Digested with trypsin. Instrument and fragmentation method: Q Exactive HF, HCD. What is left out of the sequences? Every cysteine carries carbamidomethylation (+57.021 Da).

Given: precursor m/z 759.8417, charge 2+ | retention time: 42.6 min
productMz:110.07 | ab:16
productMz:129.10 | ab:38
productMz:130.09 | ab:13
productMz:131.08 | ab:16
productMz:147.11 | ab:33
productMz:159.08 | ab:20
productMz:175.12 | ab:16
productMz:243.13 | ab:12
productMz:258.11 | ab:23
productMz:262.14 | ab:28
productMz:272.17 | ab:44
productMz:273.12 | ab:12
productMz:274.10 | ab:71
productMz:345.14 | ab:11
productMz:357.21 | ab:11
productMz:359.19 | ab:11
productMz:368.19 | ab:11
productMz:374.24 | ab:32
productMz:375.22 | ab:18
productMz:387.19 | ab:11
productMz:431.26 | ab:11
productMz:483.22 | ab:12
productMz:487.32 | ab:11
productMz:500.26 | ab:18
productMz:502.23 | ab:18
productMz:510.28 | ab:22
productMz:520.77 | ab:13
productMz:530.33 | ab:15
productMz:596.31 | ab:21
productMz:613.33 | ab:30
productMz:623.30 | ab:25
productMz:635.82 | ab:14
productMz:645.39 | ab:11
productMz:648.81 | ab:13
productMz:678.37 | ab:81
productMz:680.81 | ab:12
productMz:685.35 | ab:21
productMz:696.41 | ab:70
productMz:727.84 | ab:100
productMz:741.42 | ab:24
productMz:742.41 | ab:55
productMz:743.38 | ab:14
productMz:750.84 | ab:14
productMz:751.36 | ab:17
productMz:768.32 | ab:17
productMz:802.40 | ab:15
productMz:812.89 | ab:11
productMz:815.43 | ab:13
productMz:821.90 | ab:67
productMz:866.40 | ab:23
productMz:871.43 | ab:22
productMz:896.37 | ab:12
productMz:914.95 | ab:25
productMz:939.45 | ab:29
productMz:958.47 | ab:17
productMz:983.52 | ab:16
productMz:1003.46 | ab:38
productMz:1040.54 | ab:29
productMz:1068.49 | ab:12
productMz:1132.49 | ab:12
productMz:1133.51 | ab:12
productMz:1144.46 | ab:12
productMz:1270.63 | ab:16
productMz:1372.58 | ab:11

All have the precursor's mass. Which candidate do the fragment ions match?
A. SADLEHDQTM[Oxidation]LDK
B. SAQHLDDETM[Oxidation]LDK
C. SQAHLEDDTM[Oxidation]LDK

A, sequence SADLEHDQTM[Oxidation]LDK. Matched b and y ions per candidate: 17 for A, 9 for B and 7 for C.

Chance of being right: 99%
Marked peaks: [(147.11, "y1"), (262.14, "y2"), (375.22, "y3"), (623.30, "y5"), (751.36, "y6"), (866.40, "y7"), (1003.46, "y8"), (502.23, "y8(2+)"), (1132.49, "y9"), (680.81, "y11(2+)"), (159.08, "b2"), (274.10, "b3"), (387.19, "b4"), (768.32, "b7"), (896.37, "b8"), (1144.46, "b10"), (1372.58, "b12"), (129.10, "y1-H2O"), (130.09, "y1-NH3"), (357.21, "y3-H2O"), (802.40, "y7-CH4SO"), (1068.49, "y9-CH4SO"), (648.81, "y11-CH4SO(2+)"), (131.08, "a2"), (359.19, "a4"), (727.84, "p-CH4SO(2+)"), (750.84, "p-H2O(2+)"), (345.14, "int. DQT"), (110.07, "immonium H")]